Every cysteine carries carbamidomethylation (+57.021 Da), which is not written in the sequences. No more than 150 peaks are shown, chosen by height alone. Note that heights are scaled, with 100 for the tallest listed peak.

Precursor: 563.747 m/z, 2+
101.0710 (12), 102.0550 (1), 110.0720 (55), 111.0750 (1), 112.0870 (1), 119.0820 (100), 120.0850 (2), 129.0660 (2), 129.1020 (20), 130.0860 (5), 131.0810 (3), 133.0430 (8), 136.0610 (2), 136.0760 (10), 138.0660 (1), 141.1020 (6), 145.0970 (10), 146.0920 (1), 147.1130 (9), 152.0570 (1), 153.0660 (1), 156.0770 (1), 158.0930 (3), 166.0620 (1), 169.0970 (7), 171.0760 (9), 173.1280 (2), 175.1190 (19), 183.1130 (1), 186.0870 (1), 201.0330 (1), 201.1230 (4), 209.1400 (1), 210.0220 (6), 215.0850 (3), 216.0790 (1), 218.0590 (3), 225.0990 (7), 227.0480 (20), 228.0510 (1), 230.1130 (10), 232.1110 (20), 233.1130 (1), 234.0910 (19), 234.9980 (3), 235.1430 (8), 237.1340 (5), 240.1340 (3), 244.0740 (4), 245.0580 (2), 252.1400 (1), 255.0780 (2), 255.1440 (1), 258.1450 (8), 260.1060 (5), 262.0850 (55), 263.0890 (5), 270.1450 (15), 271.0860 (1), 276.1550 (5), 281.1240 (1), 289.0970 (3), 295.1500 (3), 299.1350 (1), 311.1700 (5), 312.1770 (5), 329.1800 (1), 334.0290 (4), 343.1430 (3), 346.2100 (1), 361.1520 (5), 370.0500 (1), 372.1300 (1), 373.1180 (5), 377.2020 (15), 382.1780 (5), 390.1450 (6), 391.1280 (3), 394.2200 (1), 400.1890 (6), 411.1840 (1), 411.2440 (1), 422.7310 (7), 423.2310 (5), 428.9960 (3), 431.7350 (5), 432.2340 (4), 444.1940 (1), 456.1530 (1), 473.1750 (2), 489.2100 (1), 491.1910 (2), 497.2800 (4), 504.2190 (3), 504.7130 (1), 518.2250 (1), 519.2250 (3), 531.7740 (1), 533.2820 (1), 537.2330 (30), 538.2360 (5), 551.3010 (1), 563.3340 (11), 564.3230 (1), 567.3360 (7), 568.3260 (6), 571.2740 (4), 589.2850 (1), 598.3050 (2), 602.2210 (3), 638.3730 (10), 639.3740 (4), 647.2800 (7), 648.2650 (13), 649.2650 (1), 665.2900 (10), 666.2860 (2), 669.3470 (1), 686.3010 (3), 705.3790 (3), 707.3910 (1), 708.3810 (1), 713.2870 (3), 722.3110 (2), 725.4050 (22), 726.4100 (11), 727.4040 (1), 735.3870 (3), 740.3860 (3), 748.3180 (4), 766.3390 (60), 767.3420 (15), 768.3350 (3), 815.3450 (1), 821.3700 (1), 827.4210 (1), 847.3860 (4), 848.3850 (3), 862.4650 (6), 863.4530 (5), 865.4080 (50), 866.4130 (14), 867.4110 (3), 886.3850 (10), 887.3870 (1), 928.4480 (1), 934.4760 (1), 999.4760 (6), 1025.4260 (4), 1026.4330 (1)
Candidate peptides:
1) TCVTQCTEK: 99%
Modifications: only the fixed ones | Chemical formula: C43H75N13O18S2 | Explained intensity: 41% | Protein match: Mitochondrial import inner membrane translocase subunit tim13 (tim13, Q7SBR3) | Location: 55-63 | Observed mass: 1125.479 Da | Residues the ladder does not order: T1-C2
Matched peaks: 101.0710 Imm-Q, 102.0550 Imm-E, 129.1020 y1-H2O, 130.0860 y1-NH3, 133.0430 Imm-C(cam), 147.1130 y1, 234.0910 a2, 244.0740 b2-H2O, 258.1450 y2-H2O, 262.0850 b2, 263.0890 b2 iso1, 276.1550 y2, 311.1700 int VTQ-H2O, 329.1800 int VTQ, 343.1430 b3-H2O, 361.1520 b3, 372.1300 int TQC-H2O, 373.1180 int CTE-H2O, 377.2020 y3, 390.1450 int TQC, 391.1280 int CTE, 444.1940 b4-H2O, 489.2100 int CVTQ, 491.1910 int TQCT, 504.2190 y8-H2O++, 504.7130 y8-NH3++, 519.2250 y4-H2O, 537.2330 y4, 538.2360 y4 iso1, 647.2800 y5-H2O, 648.2650 y5-NH3, 649.2650 y5-NH3 iso1, 665.2900 y5, 766.3390 y6, 767.3420 y6 iso1, 865.4080 y7, 866.4130 y7 iso1, 867.4110 y7 iso2

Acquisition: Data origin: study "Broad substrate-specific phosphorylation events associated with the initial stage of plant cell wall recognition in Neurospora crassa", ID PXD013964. The analysed material came from Neurospora crassa. Sample details: strain: FGSC 2489; genotype: wild type; medium: Vogel's salts, pre-grown on 2% sucrose; treatment: glucomannodextrins; dose: 2 mM; time: 2 minute. Proteolysis: trypsin. The experiment used Q Exactive as its mass spectrometer.